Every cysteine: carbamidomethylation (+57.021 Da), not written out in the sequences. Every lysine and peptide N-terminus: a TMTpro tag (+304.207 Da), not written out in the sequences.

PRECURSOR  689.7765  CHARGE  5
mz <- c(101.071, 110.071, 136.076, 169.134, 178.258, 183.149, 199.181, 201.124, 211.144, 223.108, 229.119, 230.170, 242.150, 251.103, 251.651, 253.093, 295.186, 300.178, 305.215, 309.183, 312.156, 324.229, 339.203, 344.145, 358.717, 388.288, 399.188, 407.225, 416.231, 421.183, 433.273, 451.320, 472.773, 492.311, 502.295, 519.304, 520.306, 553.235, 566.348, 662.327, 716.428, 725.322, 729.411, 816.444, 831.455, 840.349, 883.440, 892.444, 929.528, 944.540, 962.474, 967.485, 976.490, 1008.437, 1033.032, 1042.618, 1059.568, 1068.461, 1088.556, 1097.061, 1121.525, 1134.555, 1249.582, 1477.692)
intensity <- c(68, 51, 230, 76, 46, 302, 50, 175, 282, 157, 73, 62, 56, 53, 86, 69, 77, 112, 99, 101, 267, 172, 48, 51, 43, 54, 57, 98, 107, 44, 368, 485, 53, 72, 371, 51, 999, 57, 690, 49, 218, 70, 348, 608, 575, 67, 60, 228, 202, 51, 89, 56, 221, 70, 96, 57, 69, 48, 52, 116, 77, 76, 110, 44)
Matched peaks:
ion	m/z
b2	520.306
y2	566.348
y4	816.444
b5	831.455
y1	451.320
b2-H2O	502.295
b1	433.273
y3	729.411
int(PL-CO)	183.149
int(PL)	211.144
int(PVD)	312.156
Imm-Y	136.076
b14^2+	892.444
b16^2+	976.490
b4	716.428
y5	929.528
int(IS)	201.124
int(PLL)	324.229
int(SY-CO)	223.108
b18^2+	1097.061
whole tag	305.215
b17^2+	1033.032
int(DI)	229.119
a2	492.311
b7	1059.568
int(HD)	253.093
Imm-Q	101.071
b14-H2O^2+	883.440
int(SPVD)	399.188
y6	1042.618
b16-H2O^2+	967.485
int(LQ)	242.150
int(SY)	251.103
b18-NH3^2+	1088.556
b6	944.540
int(DID)	344.145
Imm-H	110.071
int(LQP)	339.203
int(HDPA)	421.183
Possible peptides: {"QSPVDIDTATAQHDPALQPLLISYDK": "high"}
Modified residues: only the fixed ones; Share of listed intensity explained: 82%; Bonds covered: 16 of 25

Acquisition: Organism of origin: Mus musculus. Sample details: material: heart. Protease for the digest: trypsin. Fragment spectra were generated by HCD and measured on Orbitrap Fusion Lumos.